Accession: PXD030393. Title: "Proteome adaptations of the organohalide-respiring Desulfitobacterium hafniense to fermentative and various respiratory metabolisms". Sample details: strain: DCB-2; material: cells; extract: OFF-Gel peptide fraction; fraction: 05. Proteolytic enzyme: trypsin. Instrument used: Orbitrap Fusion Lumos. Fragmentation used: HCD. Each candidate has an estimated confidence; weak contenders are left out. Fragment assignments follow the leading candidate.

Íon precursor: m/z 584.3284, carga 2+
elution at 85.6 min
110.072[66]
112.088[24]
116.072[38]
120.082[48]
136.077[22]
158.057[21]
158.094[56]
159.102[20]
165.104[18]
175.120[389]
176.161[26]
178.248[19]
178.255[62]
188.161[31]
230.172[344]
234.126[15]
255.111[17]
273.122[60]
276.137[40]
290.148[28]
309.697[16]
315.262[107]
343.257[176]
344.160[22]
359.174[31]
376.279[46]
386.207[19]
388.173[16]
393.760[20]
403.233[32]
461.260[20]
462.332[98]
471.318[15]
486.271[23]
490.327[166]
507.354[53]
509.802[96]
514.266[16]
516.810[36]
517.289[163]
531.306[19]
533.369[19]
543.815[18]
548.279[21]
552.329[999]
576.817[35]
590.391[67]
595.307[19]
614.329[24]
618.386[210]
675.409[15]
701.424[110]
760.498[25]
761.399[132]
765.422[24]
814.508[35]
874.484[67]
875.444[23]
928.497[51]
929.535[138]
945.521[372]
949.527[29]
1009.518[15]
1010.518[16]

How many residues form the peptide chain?
The peptide has 7 residues.

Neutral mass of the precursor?
The expression (m/z − 1.00728) × 2 evaluates to 1166.642 Da.

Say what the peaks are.
- 175.120: y1+
- 290.148: y2+
- 403.233: y3+
- 343.257: b1+
- 490.327: b2+
- 618.386: b3+
- 765.422: b4+
- 158.094: y1-NH3+
- 273.122: y2-NH3+
- 386.207: y3-NH3+
- 486.271: y4-CH4SO+
- 614.329: y5-CH4SO+
- 761.399: y6-CH4SO+
- 701.424: b4-CH4SO+
- 814.508: b5-CH4SO+
- 929.535: b6-CH4SO+
- 315.262: a1+
- 462.332: a2+
- 590.391: a3+
- 552.329: p-CH4SO++
- 112.088: immonium R-NH3
- 120.082: immonium F
- 230.172: intact tag

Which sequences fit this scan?
1. (+229.16)-LFQM(+15.99)LDR, 99%

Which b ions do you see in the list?
b1, b2, b3 and b4.

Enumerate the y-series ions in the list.
y1, y2 and y3.

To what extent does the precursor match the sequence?
That is an error of +8.7 ppm, since the calculated m/z is 584.3233.